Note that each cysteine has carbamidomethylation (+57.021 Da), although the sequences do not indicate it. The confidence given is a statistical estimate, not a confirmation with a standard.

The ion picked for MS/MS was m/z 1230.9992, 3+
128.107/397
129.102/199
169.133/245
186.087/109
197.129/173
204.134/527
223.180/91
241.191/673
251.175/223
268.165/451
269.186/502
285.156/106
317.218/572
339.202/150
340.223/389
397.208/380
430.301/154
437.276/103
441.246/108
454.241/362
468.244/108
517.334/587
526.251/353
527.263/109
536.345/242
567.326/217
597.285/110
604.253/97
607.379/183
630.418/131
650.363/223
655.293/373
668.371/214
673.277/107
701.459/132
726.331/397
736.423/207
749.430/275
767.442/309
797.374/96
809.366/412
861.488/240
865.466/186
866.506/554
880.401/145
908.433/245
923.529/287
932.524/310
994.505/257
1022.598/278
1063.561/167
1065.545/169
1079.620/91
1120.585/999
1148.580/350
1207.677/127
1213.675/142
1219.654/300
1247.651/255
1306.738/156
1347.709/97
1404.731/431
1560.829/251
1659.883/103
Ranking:
* [Acetyl]-LIAPVAEEEATVPNNKITVVGVGQVGMACAISILGK (0.85)
* something else (0.15)
PTMs: acetylation on the N-terminus
Calculated mass: 3689.9736 Da
Matched intensity: 74%
Cleavages seen: 25 of 35
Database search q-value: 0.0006
From protein: L-lactate dehydrogenase B chain (LDHB, P07195)
Protein positions: 8-43
Taxon: Homo sapiens
Observed mass: 3689.976 Da
Stretches of unproven order: L1-I2, T11-V12, P13-V19, G21-V22, G35-K36
Assignments: 128.107 a1, 129.102 y1-H2O, 169.133 int(PV-CO), 186.087 int(GQ), 197.129 int(PV), 204.134 y2, 241.191 a2, 251.175 b2-H2O, 268.165 int(APV), 269.186 b2, 285.156 int(VGQ), 317.218 y3, 339.202 int(APVA), 340.223 b3, 397.208 int(PVAE), 430.301 y4, 437.276 b4, 454.241 int(PNNK), 517.334 y5, 526.251 int(PVAEE), 536.345 b5, 567.326 int(PNNKI), 607.379 b6, 630.418 y6, 655.293 int(PVAEEE), 668.371 int(PNNKIT), 701.459 y7, 736.423 b7, 861.488 y8, 865.466 b8, 932.524 y9, 994.505 b9, 1063.561 y10, 1065.545 b10, 1120.585 y11, 1148.580 b11-H2O, 1213.675 y24^2+, 1219.654 y12, 1247.651 b12-H2O, 1347.709 y13, 1404.731 y14, 1560.829 y16, 1659.883 y17

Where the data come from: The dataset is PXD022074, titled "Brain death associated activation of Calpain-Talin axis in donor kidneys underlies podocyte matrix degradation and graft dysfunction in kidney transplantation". The sample under study is from Homo sapiens. The sample: run type: fraction series; material: kidney cortex biopsy, pooled; fraction: gel slice 17. Digestion protease: trypsin. Which instrument? Q Exactive HF.